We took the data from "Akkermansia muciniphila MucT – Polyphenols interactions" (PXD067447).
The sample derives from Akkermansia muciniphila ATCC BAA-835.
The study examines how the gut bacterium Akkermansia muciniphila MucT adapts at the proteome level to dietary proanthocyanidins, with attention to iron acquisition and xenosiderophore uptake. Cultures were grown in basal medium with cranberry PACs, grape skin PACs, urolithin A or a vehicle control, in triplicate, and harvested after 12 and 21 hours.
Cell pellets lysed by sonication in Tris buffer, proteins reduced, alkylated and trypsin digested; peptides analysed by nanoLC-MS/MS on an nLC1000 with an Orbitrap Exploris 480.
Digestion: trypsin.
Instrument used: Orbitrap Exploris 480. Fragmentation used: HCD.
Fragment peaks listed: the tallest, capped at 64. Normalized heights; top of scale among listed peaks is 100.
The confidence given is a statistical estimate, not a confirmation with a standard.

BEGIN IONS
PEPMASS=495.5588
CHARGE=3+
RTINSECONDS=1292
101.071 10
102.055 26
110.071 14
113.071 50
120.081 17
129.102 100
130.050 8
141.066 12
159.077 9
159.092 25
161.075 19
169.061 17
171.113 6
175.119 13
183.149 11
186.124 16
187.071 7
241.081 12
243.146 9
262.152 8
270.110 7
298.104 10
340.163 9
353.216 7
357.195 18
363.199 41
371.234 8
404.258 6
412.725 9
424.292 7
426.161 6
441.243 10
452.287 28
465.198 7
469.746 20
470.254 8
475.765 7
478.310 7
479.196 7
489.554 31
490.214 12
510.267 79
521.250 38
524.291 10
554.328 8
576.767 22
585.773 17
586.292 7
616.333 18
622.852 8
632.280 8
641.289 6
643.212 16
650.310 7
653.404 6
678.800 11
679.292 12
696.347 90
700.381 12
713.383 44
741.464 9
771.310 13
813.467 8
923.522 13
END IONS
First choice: QGEECGGKWFTSR, probability 99%
Chemical formula: C63H93N19O21S
Backbone bonds with an ion: 10 of 12
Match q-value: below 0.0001
Source protein: Uncharacterized protein (Amuc_1169, B2URA9)
Protein positions: 395-407
Taxon: Akkermansia muciniphila
Order not fixed by the main ion series: G2-E3
Interpreted peaks: y5 (696.347), y4 (510.267), y3 (363.199), y9++ (521.250), parent-H2O+++ (489.554), imm. E (102.055), imm. W (159.092), y10-H2O++ (576.767), y8++ (469.746), b2-NH3 (169.061), y10++ (585.773), imm. F (120.081), internal-GK (186.124), b7-H2O (643.212), b8-H2O (771.310), y1 (175.119), y12++ (678.800), b3-NH3 (298.104), a1 (101.071), y5-NH3++ (340.163), y6++ (412.725), internal-GE-CO (159.077), internal-GGK (243.146), y2 (262.152), b9-H2O++ (479.196), internal-GE (187.071), y11-H2O++ (641.289), b4-H2O (426.161)